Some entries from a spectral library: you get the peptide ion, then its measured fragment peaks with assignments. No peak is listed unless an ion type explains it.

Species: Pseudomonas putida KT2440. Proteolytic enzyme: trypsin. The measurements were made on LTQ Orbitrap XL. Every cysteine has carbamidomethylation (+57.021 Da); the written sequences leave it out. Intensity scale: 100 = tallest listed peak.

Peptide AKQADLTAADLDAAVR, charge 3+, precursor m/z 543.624
[173.0927,3] = internal TA | [175.1181,19] = y1 | [258.1093,7] = internal AAD | [345.2221,11] = y3 | [416.2601,55] = y4 | [514.2599,7] = b5
[531.2867,100] = y5 | [627.3413,3] = b6 | [644.3683,35] = y6 | [710.3821,7] = b7-H2O | [728.3898,6] = b7 | [759.3972,51] = y7
[799.4240,11] = b8 | [830.4299,30] = y8 | [901.4669,11] = y9 | [985.4954,17] = b10
Chance of being right: 99%